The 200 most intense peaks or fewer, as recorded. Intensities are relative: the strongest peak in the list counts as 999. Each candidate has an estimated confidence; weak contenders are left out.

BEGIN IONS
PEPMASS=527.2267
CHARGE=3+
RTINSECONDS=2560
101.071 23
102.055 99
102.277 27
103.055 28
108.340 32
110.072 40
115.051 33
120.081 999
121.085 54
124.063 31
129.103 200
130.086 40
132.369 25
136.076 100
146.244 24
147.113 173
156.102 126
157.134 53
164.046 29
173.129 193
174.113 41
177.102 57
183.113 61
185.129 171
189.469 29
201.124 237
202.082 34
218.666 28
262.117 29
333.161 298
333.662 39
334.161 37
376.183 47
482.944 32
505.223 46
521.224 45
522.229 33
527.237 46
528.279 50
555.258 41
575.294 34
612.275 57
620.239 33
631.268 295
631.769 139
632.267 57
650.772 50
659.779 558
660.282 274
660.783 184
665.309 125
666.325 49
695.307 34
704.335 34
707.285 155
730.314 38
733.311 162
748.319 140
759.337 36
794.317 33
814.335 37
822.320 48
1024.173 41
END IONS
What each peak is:
120.081 → Imm-F
659.779 → b13++
631.268 → y11++
660.282 → b13++ M+1
129.103 → y1-H2O+
660.783 → b13++ M+2
147.113 → y1+
733.311 → y13++
707.285 → y6+
631.769 → y11++ M+1
102.055 → Imm-E
632.267 → y11++ M+2
121.085 → Imm-F M+1
650.772 → b13-H2O++
822.320 → y7+
376.183 → y3+
505.223 → y4+
521.224 → parent-H2O+++
555.258 → b6-NH3+
130.086 → y1-NH3+
115.051 → b2+
262.117 → b3+
Suggested sequence: GGFGPRDADSDENDK (almost certain, 99%)
Molecular formula: C63H94N20O28
Error: +2.3 ppm
Intensity explained: 59%
Source protein: Pumilio homolog 1 (PUM1, Q14671)
Residues: 238-252
Neutral mass: 1578.658 Da

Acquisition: This one is from Homo sapiens. The sample: method: Q Exactive, LC-MS/MS. Protein digestion was performed with trypsin. MS2 fragmentation method: HCD.